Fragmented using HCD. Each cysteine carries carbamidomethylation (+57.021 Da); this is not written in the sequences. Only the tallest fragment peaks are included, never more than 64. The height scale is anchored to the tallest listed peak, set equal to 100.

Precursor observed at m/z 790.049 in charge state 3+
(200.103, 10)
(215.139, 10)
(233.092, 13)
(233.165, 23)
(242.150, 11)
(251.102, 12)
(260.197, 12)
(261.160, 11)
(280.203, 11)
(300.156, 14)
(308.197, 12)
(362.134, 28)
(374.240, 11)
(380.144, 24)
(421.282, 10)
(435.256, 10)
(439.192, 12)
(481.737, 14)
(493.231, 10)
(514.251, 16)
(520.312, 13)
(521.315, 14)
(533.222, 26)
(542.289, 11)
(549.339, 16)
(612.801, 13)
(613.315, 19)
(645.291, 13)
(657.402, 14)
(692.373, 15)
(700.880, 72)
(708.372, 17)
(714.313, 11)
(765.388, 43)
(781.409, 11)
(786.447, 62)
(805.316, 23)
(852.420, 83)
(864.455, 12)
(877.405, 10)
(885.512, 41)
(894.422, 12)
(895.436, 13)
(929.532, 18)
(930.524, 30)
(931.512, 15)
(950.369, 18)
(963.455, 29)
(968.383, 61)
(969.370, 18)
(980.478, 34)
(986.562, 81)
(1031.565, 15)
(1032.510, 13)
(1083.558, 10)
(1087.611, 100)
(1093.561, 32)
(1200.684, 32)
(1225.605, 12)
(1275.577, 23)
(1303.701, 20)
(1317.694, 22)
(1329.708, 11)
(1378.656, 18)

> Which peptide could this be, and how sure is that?
PSTVEMCYPPIIQSGGNYNLK (0.99)

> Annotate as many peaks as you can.
260.20 y2
308.20 internal PPI
374.24 y3
421.28 internal PPII
481.74 y9-H2O++
514.25 b5
549.34 internal PPIIQ
645.29 b6
692.37 y13-NH3++
700.88 y13++
708.37 y6
765.39 y7
805.32 b7
852.42 y8
950.37 b8-H2O
963.46 y9-NH3
968.38 b8
980.48 y9
1093.56 y10
1275.58 b11
1303.70 y12

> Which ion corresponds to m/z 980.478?
The signal at m/z 980.478 is annotated y9: the last 9 residues (QSGGNYNLK), charge 1+.

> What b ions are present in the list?
b5, b6, b7, b8 and b11.

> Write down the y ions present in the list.
y2, y3, y6, y7, y8, y9, y10, y12 and y13.